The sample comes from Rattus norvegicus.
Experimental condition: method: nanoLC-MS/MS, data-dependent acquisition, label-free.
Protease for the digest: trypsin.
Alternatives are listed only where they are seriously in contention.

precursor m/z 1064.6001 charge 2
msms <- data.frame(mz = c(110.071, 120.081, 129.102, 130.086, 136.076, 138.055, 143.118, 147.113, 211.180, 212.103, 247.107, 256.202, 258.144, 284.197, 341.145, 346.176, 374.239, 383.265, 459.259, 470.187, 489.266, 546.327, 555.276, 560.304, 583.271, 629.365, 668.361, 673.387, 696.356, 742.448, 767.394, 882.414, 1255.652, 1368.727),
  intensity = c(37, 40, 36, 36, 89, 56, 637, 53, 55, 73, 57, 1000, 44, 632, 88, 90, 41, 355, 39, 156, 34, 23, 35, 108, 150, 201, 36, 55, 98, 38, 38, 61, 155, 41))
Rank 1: [Carbamidomethyl]-LIVYTILPNEELIADVQK - moderate, 75%
Precursor neutral mass: 2127.186 Da
Ions assigned:
256.202 → a2
143.118 → a1
284.197 → b2
383.265 → b3
629.365 → b5-H2O
470.187 → PNEE internal
1255.652 → y11
583.271 → PNEEL internal
560.304 → y5
696.356 → PNEELI internal
136.076 → immonium Y
341.145 → PNE internal
212.103 → PN internal
673.387 → y6
147.113 → y1
258.144 → y2-NH3
374.239 → y3
1368.727 → y12
742.448 → b6-H2O
129.102 → y1-H2O
130.086 → y1-NH3
489.266 → y4
546.327 → b4